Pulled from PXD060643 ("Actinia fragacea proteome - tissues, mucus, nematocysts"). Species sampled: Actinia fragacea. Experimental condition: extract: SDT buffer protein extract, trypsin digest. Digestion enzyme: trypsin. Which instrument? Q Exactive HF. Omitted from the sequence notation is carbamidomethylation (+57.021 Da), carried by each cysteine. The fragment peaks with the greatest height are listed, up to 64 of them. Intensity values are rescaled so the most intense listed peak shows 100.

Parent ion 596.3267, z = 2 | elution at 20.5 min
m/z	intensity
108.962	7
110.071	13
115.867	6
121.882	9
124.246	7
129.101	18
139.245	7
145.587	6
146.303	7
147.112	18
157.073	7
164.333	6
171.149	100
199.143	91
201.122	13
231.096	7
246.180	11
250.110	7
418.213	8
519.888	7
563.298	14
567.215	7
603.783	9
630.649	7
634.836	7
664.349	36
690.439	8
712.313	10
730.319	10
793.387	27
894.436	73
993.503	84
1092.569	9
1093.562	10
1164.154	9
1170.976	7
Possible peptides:
1. VVVTETSSE[Methyl]VK 85%
PTMs: methylation on E9; Formula: C51H90N12O20; Monoisotopic mass: 1190.6394 Da; Precursor mass error: -0.5 ppm; Explained intensity: 74%; Bond coverage: 8 of 10; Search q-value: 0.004; From protein: Glutamic acid-rich protein-like (LOC116293607, A0A6P8HPD5); Protein positions: 151-161; Observed mass: 1190.639 Da; Order not fixed by the main ion series: S7-E9
Identified fragments: {"y1-H2O": 129.101, "y1": 147.112, "a2": 171.149, "b2": 199.143, "VT internal": 201.122, "TE internal": 231.096, "y2": 246.180, "y5": 563.298, "y6": 664.349, "y7": 793.387, "y8": 894.436, "y9": 993.503, "y10": 1092.569}